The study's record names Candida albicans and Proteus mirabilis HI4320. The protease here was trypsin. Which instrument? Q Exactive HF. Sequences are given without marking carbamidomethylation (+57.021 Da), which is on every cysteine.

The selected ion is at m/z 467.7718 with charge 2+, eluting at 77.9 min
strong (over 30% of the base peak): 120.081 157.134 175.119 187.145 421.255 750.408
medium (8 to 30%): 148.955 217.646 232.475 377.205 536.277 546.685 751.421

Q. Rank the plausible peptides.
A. AITIDFVR
Match confidence: very high
Next best: nothing close

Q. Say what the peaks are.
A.
y1 +R	175.12
y3 +FV	421.26
y4 +D	536.28
y6 +TI	750.41
a2	157.13
imm(F)	120.08

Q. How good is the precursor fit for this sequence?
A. The calculated m/z is 467.7715, so the error is +0.7 ppm.

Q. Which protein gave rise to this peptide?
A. Chromosomal replication initiator protein DnaA (dnaA, B4F0U5, Proteus mirabilis), residues 352 to 359.

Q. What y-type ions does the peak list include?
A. y1, y3, y4 and y6.

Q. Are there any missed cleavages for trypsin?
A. No site was missed.